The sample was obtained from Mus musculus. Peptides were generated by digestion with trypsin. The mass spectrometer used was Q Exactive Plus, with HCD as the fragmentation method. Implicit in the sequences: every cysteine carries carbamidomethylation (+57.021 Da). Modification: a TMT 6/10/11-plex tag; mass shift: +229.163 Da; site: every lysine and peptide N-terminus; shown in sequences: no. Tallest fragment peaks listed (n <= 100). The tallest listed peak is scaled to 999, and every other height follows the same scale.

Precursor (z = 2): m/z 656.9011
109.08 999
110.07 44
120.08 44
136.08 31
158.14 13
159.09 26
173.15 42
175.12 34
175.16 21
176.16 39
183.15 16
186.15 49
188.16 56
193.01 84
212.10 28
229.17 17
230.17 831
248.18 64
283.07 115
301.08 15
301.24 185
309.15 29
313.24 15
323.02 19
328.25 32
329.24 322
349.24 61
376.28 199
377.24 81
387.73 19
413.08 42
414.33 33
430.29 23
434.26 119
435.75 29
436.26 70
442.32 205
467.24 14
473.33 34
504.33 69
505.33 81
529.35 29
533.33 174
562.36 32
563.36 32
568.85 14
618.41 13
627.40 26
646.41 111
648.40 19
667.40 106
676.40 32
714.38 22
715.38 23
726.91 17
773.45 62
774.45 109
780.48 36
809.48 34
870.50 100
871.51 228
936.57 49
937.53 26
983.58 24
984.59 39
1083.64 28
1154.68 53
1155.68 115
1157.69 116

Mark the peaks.
y1 +K at 376.28, y2 +Q at 504.33, y3 +Y at 667.40, y4 +I at 780.48, y6 +GV at 936.57, b1 +F at 377.24, b2 +G at 434.26, b3 +V at 533.33, b4 +I at 646.41, b5 +Y at 809.48, b6 +Q at 937.53, a1 at 349.24, a3 at 505.33, a4 at 618.41, imm(F) at 120.08, imm(Y) at 136.08, intact tag at 230.17

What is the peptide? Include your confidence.
1) FGVIYQK | confident